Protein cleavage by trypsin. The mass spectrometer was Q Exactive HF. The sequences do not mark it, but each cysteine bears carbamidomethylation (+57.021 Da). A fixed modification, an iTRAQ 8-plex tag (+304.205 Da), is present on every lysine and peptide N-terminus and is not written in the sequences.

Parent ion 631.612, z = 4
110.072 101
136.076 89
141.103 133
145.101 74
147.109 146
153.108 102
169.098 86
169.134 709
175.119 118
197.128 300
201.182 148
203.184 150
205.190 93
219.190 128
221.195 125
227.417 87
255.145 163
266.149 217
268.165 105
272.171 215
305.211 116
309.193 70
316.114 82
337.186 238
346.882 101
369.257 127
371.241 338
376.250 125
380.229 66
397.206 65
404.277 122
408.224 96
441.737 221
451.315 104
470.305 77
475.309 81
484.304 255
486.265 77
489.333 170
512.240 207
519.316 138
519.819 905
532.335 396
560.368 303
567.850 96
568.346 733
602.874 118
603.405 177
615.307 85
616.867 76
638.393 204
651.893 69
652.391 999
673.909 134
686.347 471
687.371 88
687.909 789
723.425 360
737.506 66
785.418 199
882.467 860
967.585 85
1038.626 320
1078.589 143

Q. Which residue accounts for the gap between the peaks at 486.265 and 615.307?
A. Measured gap 129.042 versus residue mass 129.043: a match to glutamate (E).

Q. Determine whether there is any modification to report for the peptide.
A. No, none to report.

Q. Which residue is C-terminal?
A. That is arginine (R).

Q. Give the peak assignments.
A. 652.391 = b7^2, 519.819 = b4^2, 882.467 = y8, 687.909 = b8^2, 568.346 = b5^2, 169.134 = int PV-CO, 686.347 = y6, 723.425 = b9^2, 371.241 = y3, 1038.626 = b4, 197.128 = int PV, 484.304 = b3^2, 337.186 = int APPA, 441.737 = y8^2, 266.149 = int APP, 272.171 = y2, 785.418 = y7, 255.145 = y2-NH3, 1078.589 = y10, 141.103 = int AP-CO, 369.257 = b1^2, 175.119 = y1, 305.211 = cleaved tag, 268.165 = int APV, 408.224 = int PPAAA, 169.098 = int AP, 615.307 = y5, 967.585 = b3, 316.114 = int AED, 475.309 = b3-H2O^2, 486.265 = y4, 616.867 = b6^2, 737.506 = b1, 397.206 = int PVAE

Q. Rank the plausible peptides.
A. KTEAPPAAAPVPVAEDVPR (confidence 0.99)

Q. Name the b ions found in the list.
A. b1, b3, b4, b5, b6, b7, b8 and b9.

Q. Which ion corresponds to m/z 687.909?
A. m/z 687.909 corresponds to b8^2, i.e. the first 8 residues (KTEAPPAA), charge 2+.